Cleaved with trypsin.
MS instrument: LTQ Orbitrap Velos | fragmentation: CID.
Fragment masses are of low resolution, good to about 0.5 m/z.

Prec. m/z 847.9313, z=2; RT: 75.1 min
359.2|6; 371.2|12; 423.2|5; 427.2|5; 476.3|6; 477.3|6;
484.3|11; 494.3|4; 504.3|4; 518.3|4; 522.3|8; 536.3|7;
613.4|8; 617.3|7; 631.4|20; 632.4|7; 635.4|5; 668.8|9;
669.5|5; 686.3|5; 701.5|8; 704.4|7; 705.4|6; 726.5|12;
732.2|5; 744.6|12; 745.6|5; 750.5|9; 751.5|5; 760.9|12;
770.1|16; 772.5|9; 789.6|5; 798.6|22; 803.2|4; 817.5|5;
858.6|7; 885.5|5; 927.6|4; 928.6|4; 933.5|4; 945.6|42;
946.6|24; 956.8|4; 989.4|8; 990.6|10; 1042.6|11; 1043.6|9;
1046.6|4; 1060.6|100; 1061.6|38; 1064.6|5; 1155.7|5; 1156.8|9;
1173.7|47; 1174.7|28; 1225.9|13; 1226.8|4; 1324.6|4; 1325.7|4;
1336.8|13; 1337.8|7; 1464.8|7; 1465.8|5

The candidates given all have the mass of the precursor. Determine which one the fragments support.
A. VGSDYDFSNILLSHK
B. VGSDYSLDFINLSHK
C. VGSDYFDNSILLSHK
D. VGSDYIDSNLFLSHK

D; VGSDYIDSNLFLSHK.

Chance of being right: 0.90
Explained peaks:
- 1060.6: y9
- 1173.7: y10
- 945.6: y8
- 1061.6: y9 M+1
- 1174.7: y10 M+1
- 946.6: y8 M+1
- 798.6: y14(2+)
- 631.4: y5
- 770.1: y13(2+)
- 1336.8: y11
- 744.6: y6
- 726.5: y6-H2O or y12(2+)
- 371.2: y3
- 484.3: y4
- 1042.6: y9-H2O
- 750.5: b7
- 668.8: y11(2+)
- 522.3: b5
- 613.4: y5-H2O
- 858.6: y7
- 1337.8: y11 M+1
- 632.4: y5 M+1
- 617.3: b6-H2O
- 359.2: b4
- 745.6: y6 M+1
- 1155.7: y10-H2O
- 1064.6: b10
- 751.5: b7 M+1
- 635.4: b6
- 1324.6: b12
- 1046.6: b10-H2O
- 504.3: b5-H2O
- 933.5: b9-H2O
- 1325.7: b12 M+1
- 928.6: y8-NH3
- 494.3: a5
- 927.6: y8-H2O